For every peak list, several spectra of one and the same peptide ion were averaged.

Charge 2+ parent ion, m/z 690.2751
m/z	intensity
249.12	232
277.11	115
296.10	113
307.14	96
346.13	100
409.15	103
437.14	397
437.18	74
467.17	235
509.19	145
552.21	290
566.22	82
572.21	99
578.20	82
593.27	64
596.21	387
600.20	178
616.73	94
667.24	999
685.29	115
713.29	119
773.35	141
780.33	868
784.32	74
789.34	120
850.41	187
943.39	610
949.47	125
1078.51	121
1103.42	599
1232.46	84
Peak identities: {"307.14": "y(2)", "467.17": "y(3)", "596.21": "y(4)", "667.24": "y(5)", "780.33": "y(6)", "943.39": "y(7)", "1103.42": "y(8)", "552.21": "y(8)^2", "1232.46": "y(9)", "616.73": "y(9)^2", "277.11": "b(2)", "437.14": "b(3)", "600.20": "b(4)", "713.29": "b(5)", "784.32": "b(6)", "578.20": "y(4)-H2O", "249.12": "a(2)", "409.15": "a(3)", "572.21": "a(4)", "685.29": "a(5)", "437.18": "C(+57.02)YL internal", "566.22": "EC(+57.02)YL internal"}
Top candidate: FEC(+57.02)YLAEC(+57.02)C(+57.02)K (0.99)
Modifications: carbamidomethylation on C3, carbamidomethylation on C8 and carbamidomethylation on C9
Monoisotopic mass: 1378.5356 Da
Cleavages seen: 8 of 9
Stretches of unproven order: C9-K10

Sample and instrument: Source organism: Zea mays. Fragmentation was done with CID.